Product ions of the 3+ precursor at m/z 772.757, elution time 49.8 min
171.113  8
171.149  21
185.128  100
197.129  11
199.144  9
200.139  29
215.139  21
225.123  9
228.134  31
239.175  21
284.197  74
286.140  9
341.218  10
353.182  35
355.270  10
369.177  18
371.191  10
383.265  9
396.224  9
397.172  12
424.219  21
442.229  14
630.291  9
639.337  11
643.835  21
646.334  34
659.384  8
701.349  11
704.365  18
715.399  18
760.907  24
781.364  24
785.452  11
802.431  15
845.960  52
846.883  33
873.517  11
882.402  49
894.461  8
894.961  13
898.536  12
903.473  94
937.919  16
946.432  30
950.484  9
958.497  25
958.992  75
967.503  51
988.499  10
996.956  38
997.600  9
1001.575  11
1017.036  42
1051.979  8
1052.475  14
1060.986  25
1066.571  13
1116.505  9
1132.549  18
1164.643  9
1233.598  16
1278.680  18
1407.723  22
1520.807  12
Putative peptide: IAVVQN[Deamidated]GIIENYQTLRDQLK, very high, 99%
Chemical formula: C102H170N28O33
Explained intensity: 59%
Bonds covered: 12 of 19
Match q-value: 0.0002
Protein match: Glutamine--fructose-6-phosphate aminotransferase [isomerizing] (glmS, P72720)
Organism: Synechocystis sp.
Neutral mass: 2315.249 Da
Stretches of unproven order: I1-A2, G7-I8, T14-L15, R16-K20
Fragment assignments:
m/z 171.113: internal-AV
m/z 171.149: internal-VV-CO
m/z 185.128: b2
m/z 197.129: internal-TL-H2O
m/z 199.144: internal-VV
m/z 200.139: internal-VQ-CO
m/z 215.139: internal-TL
m/z 228.134: internal-VQ
m/z 284.197: b3
m/z 286.140: internal-N[Deamidated]GI
m/z 355.270: a4
m/z 383.265: b4
m/z 442.229: internal-VVQN[Deamidated]
m/z 659.384: y5
m/z 704.365: y11^2
m/z 760.907: y12^2
m/z 845.960: y14^2
m/z 873.517: y7
m/z 894.461: y15-H2O^2
m/z 894.961: y15-NH3^2
m/z 903.473: y15^2
m/z 958.497: y16-H2O^2
m/z 958.992: y16-NH3^2
m/z 967.503: y16^2
m/z 1001.575: y8
m/z 1017.036: y17^2
m/z 1066.571: y18^2
m/z 1164.643: y9
m/z 1278.680: y10
m/z 1407.723: y11
m/z 1520.807: y12

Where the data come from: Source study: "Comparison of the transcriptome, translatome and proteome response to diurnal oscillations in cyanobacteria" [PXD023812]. This one is from Synechocystis sp. PCC 6803 substr. GT-I. Sample conditions: strain: PCC 6803 substrain GT-I; material: cells; medium: BG-11; setting: turbidostat photobioreactor, artificial day-night light regime, 7% CO2. Protease for the digest: trypsin. Recorded with HCD fragmentation (instrument: Q Exactive HF).